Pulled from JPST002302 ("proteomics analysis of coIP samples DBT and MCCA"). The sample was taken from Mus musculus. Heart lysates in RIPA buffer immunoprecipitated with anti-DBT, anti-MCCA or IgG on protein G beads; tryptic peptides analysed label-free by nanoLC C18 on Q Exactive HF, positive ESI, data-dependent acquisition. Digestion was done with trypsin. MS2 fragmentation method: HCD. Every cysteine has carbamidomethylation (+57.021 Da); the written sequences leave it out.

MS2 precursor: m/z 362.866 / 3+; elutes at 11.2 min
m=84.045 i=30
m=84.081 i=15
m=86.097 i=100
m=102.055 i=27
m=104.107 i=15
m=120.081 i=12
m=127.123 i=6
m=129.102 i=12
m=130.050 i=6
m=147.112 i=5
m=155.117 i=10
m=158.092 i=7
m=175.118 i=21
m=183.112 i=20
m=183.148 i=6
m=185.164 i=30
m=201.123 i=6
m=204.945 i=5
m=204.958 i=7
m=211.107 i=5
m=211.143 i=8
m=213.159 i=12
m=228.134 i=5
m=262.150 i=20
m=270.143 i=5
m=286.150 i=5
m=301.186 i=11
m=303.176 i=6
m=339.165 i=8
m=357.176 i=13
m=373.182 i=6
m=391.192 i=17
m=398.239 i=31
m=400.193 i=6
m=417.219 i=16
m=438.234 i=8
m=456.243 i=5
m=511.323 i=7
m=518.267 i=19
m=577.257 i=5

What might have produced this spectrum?
QVEVLTNQR [99%]

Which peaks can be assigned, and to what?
[(84.045, "immonium E-H2O"), (86.097, "immonium L/I"), (102.055, "immonium E"), (158.092, "y1-NH3"), (175.118, "y1"), (185.164, "int. VL-CO"), (211.107, "b2-NH3"), (213.159, "int. VL"), (228.134, "b2"), (286.150, "y2-NH3"), (303.176, "y2"), (339.165, "b3-H2O"), (357.176, "b3"), (400.193, "y3-NH3"), (417.219, "y3"), (438.234, "b4-H2O"), (456.243, "b4"), (518.267, "y4")]

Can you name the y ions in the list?
y1, y2, y3 and y4.

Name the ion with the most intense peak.
The signal at m/z 86.097 corresponds to immonium L/I, namely the immonium ion of leucine or isoleucine.